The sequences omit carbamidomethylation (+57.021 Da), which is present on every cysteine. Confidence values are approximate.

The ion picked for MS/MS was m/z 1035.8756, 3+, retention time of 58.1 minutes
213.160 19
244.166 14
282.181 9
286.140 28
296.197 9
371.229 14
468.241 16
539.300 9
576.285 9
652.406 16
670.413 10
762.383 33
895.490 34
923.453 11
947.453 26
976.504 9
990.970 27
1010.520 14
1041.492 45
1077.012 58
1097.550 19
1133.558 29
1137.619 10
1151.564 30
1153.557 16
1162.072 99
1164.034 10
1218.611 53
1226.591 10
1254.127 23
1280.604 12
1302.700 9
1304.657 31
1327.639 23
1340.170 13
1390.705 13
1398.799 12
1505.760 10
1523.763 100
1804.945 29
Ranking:
1. VLLTATALGLATSPMSQAIDVEGMREQFR (0.99)
Chemical formula: C134H225N37O43S2; Monoisotopic mass: 3104.5998 Da; Intensity explained: 55%; Bond coverage: 14 of 28; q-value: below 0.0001; Taxon: Frankia alni; Precursor neutral mass: 3104.605 Da; Order not shown by the fragments: V1-L2, P14-D20, V21-E22, G23-R29
Fragment assignments:
1162.072,y21++
1077.012,y19++
1218.611,y22++
1041.492,y18++
1304.657,y24++
1151.564,y9
1133.558,y20++
990.970,y17++
947.453,y16++
1254.127,y23++
213.160,b2
652.406,b7-H2O
1153.557,y21-NH3++
1390.705,y26++
1340.170,y25++
923.453,y7
670.413,b7
576.285,y9++
Probably co-isolated: LGDISIGGIETVFPAIPVTESDGTTTYKPK (3+), giving y2 244.166, b3 286.140, y8 895.490, y9 1010.520, y10 1097.550, y11 1226.591, b13 1302.700, y12 1327.639, y14 1523.763, y17 1804.945

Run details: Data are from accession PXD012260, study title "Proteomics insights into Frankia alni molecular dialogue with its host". The sample originates from Frankia alni ACN14a. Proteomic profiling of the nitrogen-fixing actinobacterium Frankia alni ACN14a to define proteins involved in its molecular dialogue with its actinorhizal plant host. The sample: strain: ACN14a. Digestion enzyme: trypsin. Acquisition instrument: Q Exactive.